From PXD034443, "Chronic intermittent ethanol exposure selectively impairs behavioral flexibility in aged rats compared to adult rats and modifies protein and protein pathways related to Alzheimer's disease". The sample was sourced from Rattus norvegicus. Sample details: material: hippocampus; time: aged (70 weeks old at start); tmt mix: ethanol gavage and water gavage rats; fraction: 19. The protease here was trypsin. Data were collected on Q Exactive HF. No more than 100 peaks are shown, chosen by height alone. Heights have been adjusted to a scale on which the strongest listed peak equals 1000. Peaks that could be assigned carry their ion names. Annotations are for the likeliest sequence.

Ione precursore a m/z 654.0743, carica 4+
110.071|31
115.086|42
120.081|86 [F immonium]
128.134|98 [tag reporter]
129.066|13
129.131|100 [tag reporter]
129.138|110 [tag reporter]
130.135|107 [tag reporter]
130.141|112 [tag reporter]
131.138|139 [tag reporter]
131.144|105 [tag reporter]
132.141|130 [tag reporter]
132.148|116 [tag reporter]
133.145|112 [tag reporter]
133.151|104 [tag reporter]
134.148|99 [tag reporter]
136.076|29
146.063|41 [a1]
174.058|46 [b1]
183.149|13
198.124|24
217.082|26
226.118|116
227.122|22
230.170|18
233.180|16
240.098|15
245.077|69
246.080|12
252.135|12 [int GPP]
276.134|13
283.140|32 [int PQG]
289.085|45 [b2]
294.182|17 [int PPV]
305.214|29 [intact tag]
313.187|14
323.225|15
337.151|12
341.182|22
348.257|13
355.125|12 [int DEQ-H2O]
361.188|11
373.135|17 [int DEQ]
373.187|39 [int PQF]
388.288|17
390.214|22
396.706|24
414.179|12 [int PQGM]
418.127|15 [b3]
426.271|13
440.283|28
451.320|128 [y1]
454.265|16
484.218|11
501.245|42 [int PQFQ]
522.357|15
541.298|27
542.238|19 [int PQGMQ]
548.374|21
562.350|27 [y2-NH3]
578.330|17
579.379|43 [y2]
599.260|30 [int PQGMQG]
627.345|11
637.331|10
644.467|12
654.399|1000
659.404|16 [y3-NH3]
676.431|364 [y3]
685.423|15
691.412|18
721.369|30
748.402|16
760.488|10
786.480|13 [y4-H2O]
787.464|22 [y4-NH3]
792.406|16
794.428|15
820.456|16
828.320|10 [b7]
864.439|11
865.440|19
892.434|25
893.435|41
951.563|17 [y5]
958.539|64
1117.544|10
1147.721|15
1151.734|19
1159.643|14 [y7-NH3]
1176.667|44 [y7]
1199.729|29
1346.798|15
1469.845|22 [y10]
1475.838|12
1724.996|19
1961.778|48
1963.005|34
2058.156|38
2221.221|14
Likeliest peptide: (ac)-MDEQPQGMQGPPVPQFQPQK(tmtpro)
Probability: 0.99
Alternatives: -
Mods: acetylation on the N-terminus and a TMTpro tag on K20 | Error: -0.3 ppm | Protein match: Serine/threonine-protein kinase Nek7 (Nek7, D3ZBE5) | Protein positions: 1-20 | Precursor neutral mass: 2612.268 Da | Order not fixed by the main ion series: Q4-G7, M8-G10, P11-V13, P14-Q15, F16-Q17